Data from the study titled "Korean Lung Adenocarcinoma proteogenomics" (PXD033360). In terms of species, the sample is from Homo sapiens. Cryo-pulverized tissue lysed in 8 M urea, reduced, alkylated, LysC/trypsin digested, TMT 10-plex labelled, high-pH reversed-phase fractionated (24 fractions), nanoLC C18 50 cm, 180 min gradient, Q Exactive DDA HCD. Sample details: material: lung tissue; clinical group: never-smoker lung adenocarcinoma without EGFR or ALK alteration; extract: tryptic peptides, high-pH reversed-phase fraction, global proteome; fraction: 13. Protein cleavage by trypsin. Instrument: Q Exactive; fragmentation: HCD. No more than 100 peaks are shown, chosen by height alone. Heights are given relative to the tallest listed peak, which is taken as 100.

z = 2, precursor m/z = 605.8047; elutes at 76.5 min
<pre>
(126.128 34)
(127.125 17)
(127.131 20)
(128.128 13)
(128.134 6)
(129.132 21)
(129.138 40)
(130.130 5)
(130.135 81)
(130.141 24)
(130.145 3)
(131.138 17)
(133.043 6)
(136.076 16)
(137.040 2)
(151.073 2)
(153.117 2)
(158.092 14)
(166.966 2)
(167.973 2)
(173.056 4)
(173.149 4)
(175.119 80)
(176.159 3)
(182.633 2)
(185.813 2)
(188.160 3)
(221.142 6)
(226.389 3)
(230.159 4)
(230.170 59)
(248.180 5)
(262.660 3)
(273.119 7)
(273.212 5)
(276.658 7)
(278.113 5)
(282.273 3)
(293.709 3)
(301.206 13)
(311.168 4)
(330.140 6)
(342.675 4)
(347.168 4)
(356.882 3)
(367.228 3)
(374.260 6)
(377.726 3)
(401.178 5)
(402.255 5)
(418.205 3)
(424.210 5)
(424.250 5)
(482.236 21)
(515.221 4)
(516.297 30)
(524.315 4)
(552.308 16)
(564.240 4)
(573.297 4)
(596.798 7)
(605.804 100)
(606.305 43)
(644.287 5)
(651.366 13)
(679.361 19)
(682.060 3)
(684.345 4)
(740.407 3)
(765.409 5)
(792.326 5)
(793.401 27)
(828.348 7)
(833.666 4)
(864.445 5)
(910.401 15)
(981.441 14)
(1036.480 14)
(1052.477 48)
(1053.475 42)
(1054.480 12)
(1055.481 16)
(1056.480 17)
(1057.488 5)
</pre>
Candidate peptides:
1. [+229.1629]-ATNYNAGDR | 99%
PTMs: a TMT 6/10/11-plex tag on the N-terminus
Calculated monoisotopic mass: 1209.5941 Da
Precursor error: +0.6 ppm
Share of listed intensity explained: 71%
Interpreted peaks: tag reporter 126.13, tag reporter 127.13, tag reporter 127.13, tag reporter 128.13, tag reporter 128.13, tag reporter 129.13, tag reporter 129.14, tag reporter 130.13, tag reporter 130.14, tag reporter 130.14, tag reporter 130.15, tag reporter 131.14, imm(Y) 136.08, y(1)-NH3 158.09, internal-GD 173.06, y(1) 175.12, intact tag 230.17, y(2)-NH3 273.12, a(1) 273.21, internal-NY 278.11, b(1) 301.21, y(3)-NH3 330.14, y(3) 347.17, a(2) 374.26, y(4)-NH3 401.18, b(2) 402.26, y(4) 418.21, y(5)-NH3 515.22, b(3) 516.30, prec-H2O²⁺ 596.80, prec²⁺ 605.80, prec²⁺+i 606.31, a(4) 651.37, b(4) 679.36, a(5) 765.41, y(7)-NH3 792.33, b(5) 793.40, b(6) 864.45, y(8) 910.40, b(8) 1036.48